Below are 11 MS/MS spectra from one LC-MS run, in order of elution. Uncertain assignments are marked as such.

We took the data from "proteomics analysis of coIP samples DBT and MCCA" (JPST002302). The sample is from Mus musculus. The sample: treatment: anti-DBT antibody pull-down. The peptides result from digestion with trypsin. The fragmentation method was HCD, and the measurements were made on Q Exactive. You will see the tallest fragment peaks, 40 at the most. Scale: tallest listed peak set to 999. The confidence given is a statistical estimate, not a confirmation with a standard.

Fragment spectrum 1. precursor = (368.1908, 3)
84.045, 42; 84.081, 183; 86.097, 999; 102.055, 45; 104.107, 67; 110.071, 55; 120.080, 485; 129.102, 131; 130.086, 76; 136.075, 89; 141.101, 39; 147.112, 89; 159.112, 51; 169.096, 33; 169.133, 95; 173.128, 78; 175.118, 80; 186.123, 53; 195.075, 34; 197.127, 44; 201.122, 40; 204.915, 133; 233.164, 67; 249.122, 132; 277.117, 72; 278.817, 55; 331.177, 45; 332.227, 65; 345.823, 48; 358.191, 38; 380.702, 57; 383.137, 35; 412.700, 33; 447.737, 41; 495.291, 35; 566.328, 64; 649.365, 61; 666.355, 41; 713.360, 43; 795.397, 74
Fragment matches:
147.112	y1
332.227	y2
495.291	y3
566.328	y4
713.360	y5
129.102	y1-H2O
130.086	y1-NH3
649.365	y5-CH4SO
412.700	y6-H2O++
233.164	a2
249.122	internal FE-CO
277.117	internal FE
84.045	immonium E-H2O
84.081	immonium K-NH3
86.097	immonium L/I
102.055	immonium E
120.080	immonium F
136.075	immonium Y
Candidate peptides: {"LFEM[Oxidation]AYK[Carbamidomethyl]K": "75%"}
Observed mass: 1101.551 Da

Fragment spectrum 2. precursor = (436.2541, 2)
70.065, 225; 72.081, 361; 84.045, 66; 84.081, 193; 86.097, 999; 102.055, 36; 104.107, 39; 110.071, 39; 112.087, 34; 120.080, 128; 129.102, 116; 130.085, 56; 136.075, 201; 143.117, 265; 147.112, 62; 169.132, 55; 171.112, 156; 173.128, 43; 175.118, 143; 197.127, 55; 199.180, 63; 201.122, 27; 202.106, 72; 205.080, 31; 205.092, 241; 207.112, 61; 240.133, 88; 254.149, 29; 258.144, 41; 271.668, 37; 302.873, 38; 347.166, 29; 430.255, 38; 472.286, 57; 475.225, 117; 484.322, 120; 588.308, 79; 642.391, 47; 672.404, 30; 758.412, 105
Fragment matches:
175.118	y1
347.166	y3
475.225	y4
588.308	y5
758.412	y7
171.112	b2
143.117	a2
84.045	immonium Q-NH3
86.097	immonium L/I
112.087	immonium R-NH3
Candidate peptides: {"IGLIQGN[Deamidated]R": "90%", "IGLIQ[Deamidated]GNR": "5%"}
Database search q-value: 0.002; Species: Mus musculus; Observed mass: 870.494 Da

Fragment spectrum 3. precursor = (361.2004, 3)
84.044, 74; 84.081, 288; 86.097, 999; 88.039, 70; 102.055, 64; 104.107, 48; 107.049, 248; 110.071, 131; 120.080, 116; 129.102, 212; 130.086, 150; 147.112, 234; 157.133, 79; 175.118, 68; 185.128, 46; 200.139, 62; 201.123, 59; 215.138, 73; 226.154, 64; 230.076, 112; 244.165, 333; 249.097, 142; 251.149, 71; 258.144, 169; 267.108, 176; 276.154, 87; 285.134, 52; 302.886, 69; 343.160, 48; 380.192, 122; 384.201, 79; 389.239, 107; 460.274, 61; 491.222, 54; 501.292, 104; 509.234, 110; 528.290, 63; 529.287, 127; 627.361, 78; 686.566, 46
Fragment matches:
147.112	y1
276.154	y2
389.239	y3
460.274	y4
267.108	b2
380.192	b3
509.234	b4
129.102	y1-H2O
130.086	y1-NH3
258.144	y2-H2O
249.097	b2-H2O
491.222	b4-H2O
102.055	a1
157.133	internal LA-CO
185.128	internal LA
251.149	internal HI
84.044	immonium E-H2O
84.081	immonium K-NH3
86.097	immonium L/I
110.071	immonium H
Candidate peptides: {"Q[Deamidated]HIELALEK": "99%"}
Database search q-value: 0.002; Species: Mus musculus; Observed mass: 1080.579 Da

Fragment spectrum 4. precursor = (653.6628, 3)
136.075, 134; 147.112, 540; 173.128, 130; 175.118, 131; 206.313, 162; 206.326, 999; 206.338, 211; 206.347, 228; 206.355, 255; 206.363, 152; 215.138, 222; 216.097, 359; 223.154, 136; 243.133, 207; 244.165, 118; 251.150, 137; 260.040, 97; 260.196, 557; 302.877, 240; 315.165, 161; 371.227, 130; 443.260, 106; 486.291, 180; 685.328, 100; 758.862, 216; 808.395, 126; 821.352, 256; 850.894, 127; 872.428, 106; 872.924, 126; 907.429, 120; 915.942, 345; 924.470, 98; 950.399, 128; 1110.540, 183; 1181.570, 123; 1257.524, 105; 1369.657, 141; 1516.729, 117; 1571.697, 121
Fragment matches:
147.112	y1
260.196	y2
924.470	y8
1110.540	y10
1181.570	y11
1369.657	y13
685.328	y13++
1516.729	y14
758.862	y14++
808.395	y15++
872.428	y16++
915.942	y17++
443.260	b4
907.429	y17-NH3++
315.165	internal SQV
872.924	y16++ M+1
Candidate peptides: {"KSQVFSTAADGQTQVEIK + a sodium ion in place of a proton (+21.982 Da) (site open)": "90%"}
Species: Mus musculus; Observed mass: 1957.967 Da

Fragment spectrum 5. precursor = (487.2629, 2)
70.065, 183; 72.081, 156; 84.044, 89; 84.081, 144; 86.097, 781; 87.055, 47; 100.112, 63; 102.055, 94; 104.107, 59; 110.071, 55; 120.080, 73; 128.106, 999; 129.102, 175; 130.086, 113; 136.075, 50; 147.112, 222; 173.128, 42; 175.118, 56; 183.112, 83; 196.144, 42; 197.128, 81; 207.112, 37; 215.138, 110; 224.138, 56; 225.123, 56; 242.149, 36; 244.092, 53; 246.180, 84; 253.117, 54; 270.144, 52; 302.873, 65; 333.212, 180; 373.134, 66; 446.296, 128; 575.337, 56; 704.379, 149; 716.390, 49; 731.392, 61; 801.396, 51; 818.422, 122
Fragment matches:
147.112	y1
246.180	y2
333.212	y3
446.296	y4
575.337	y5
704.379	y6
818.422	y7
270.144	b2
129.102	y1-H2O
130.086	y1-NH3
215.138	y4-NH3++
801.396	y7-NH3
253.117	b2-NH3
128.106	a1
242.149	a2
244.092	internal NE
373.134	internal NEE
72.081	immonium V
84.044	immonium E-H2O
84.081	immonium K-NH3
86.097	immonium L/I
87.055	immonium N
102.055	immonium E
Candidate peptides: {"[Acetyl]-INEEISVK": "80%"}
Observed mass: 972.511 Da

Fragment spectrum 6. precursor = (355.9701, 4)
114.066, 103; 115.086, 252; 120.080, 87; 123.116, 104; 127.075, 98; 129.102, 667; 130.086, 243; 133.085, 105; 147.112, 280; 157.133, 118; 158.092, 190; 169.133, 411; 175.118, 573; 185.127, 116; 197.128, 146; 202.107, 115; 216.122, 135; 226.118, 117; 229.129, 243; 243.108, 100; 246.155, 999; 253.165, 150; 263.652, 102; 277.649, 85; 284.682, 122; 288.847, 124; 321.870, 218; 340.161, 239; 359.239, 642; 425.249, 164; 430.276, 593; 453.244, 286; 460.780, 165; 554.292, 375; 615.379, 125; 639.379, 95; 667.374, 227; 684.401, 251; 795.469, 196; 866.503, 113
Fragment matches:
175.118	y1
246.155	y2
359.239	y3
430.276	y4
425.249	b3
554.292	b4
277.649	b4++
667.374	b5
795.469	b6
158.092	y1-NH3
229.129	y2-NH3
639.379	a5
157.133	internal AL-CO
169.133	internal PV-CO
185.127	internal AL
197.128	internal PV
Candidate peptides: {"[Delta:H(2)C(2)]-LREELKPVALAR": "80%"}
Observed mass: 1419.851 Da

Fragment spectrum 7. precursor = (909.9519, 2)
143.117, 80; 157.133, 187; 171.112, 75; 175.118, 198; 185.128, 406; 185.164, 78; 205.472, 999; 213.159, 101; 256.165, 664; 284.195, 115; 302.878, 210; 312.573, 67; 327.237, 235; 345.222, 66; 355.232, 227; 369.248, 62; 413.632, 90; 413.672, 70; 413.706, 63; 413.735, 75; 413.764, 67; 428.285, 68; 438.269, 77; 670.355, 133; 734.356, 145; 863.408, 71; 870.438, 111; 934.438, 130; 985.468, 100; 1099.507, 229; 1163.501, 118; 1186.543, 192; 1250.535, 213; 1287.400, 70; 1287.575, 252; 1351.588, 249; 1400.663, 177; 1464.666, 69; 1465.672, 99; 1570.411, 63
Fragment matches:
175.118	y1
345.222	y3
734.356	y7
863.408	y8
934.438	y9
1163.501	y12
1250.535	y13
1351.588	y14
1464.666	y15
185.128	b2
256.165	b3
355.232	b4
670.355	y7-CH4SO
870.438	y9-CH4SO
985.468	y10-CH4SO
1099.507	y12-CH4SO
1186.543	y13-CH4SO
1400.663	y15-CH4SO
157.133	a2
327.237	a4
143.117	internal AV-CO
171.112	internal AV
185.164	internal VL-CO
213.159	internal VL
284.195	internal IAV
1465.672	y15 M+1
Candidate peptides: {"AIAVLTSGGDAQ[Deamidated]GM[Oxidation]NAAVR": "98%"}
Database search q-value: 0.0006; Species: Mus musculus; Observed mass: 1817.889 Da

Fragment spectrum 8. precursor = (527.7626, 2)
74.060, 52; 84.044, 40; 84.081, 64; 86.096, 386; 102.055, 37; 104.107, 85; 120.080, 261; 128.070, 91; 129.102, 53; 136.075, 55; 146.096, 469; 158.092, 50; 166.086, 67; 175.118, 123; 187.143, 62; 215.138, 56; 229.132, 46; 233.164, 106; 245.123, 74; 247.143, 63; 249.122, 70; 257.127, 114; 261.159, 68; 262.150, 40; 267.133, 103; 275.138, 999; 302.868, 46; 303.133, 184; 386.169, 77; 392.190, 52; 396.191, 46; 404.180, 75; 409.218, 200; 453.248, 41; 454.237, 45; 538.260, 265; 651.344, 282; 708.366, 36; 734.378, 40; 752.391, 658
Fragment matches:
175.118	y1
262.150	y2
409.218	y3
538.260	y4
651.344	y5
752.391	y6
303.133	b2
404.180	b3
158.092	y1-NH3
245.123	y2-NH3
392.190	y3-NH3
734.378	y6-H2O
386.169	b3-H2O
128.070	a1
275.138	a2
187.143	internal TL-CO
215.138	internal TL
249.122	internal FT
74.060	immonium T
84.044	immonium E-H2O
86.096	immonium L/I
102.055	immonium E
120.080	immonium F
Candidate peptides: {"[Delta:H(2)C(2)]-EFTLEFSR": "85%"}
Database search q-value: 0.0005; Observed mass: 1053.511 Da

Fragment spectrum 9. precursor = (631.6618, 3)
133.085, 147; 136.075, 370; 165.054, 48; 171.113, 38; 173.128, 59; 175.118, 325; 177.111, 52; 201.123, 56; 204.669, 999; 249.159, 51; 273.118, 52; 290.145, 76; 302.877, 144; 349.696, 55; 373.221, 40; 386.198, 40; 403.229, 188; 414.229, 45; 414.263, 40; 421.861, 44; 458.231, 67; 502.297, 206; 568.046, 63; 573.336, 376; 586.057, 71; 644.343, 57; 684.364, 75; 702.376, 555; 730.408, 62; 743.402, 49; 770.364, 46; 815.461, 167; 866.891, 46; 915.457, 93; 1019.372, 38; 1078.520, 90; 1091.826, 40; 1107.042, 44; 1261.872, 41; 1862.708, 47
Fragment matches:
175.118	y1
290.145	y2
403.229	y3
502.297	y4
573.336	y5
702.376	y6
815.461	y7
644.343	b5
743.402	b6
915.457	b8
458.231	b8++
1078.520	b9
273.118	y2-NH3
386.198	y3-NH3
684.364	y6-H2O
171.113	internal AV
136.075	immonium Y
Candidate peptides: {"[Delta:H(2)C(2)]-LKDFNVGDYIEAVLDR": "75%"}
Observed mass: 1891.964 Da

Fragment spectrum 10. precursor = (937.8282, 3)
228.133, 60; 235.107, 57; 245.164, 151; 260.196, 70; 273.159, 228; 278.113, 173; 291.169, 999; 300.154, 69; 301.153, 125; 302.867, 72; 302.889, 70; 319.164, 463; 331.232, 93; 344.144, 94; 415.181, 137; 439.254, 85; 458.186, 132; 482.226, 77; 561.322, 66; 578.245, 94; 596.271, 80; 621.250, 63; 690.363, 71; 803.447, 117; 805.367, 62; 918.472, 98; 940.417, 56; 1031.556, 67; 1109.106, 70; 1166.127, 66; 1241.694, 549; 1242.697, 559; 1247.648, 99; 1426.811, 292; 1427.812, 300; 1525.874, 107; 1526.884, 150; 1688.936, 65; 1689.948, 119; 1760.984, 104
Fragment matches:
260.196	y2
331.232	y3
561.322	y5
690.363	y6
803.447	y7
918.472	y8
1031.556	y9
1241.694	y11
1426.811	y13
1525.874	y14
1688.936	y15
319.164	b2
482.226	b3
596.271	b4
301.153	b2-H2O
291.169	a2
228.133	internal NL
235.107	internal AY
278.113	internal YN
300.154	internal DIA
344.144	internal LDD
415.181	internal DDIA
439.254	internal PLID
458.186	internal NLDD
1242.697	y11 M+1
1427.812	y13 M+1
1526.884	y14 M+1
1689.948	y15 M+1
Candidate peptides: {"[Acetyl]-LYYNLDDIAYVGKPLIDIETEALK": "85%"}
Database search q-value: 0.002; Species: Mus musculus; Observed mass: 2810.463 Da

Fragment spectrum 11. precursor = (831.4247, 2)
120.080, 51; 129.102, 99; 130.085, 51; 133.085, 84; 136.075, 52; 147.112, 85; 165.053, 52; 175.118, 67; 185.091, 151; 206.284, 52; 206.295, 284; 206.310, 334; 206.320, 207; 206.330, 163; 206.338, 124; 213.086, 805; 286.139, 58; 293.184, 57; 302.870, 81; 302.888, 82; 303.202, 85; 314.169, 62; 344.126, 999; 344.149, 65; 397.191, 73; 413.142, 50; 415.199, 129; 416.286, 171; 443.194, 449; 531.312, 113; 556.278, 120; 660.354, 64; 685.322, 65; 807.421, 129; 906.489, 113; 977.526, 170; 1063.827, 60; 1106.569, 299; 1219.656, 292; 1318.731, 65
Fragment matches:
147.112	y1
303.202	y3
416.286	y4
531.312	y5
660.354	y6
807.421	y7
906.489	y8
977.526	y9
1106.569	y10
1219.656	y11
1318.731	y12
213.086	b2
344.126	b3
443.194	b4
556.278	b5
685.322	b6
129.102	y1-H2O
130.085	y1-NH3
185.091	a2
415.199	a4
286.139	internal DLG
314.169	internal IEA
120.080	immonium F
Candidate peptides: {"[Delta:H(2)C(2)]-ADMVIEAVFEDLGVK": "90%"}
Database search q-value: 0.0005; Species: Mus musculus; Observed mass: 1660.835 Da